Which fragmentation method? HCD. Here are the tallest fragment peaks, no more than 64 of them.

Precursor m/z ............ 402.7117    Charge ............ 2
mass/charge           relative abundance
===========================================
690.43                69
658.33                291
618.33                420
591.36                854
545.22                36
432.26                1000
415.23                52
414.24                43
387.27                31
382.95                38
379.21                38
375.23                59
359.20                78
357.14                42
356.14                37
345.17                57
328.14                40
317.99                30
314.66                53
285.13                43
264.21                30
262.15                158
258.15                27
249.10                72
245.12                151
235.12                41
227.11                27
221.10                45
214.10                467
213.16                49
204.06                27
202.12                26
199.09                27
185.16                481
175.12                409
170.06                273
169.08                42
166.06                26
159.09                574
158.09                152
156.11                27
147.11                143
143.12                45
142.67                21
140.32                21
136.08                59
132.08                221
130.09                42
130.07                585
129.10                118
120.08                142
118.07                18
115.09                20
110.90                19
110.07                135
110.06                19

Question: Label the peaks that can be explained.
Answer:
175.12,y1
262.15,y2
375.23,y3
432.26,y4
618.33,y5
158.09,y1-NH3
245.12,y2-NH3
414.24,y4-H2O
415.23,y4-NH3
345.17,a2
258.15,internal GLS
159.09,immonium W

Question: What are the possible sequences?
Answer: WWGLSR
P(correct): 0.99
Also possible: none found

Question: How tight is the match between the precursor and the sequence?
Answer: The calculated m/z is 402.7112, so the error is +1.2 ppm.

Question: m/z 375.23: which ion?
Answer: At m/z 375.23 the ion is y3, which denotes the last 3 residues (LSR), charge 1+.

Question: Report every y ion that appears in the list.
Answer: y1, y2, y3, y4 and y5.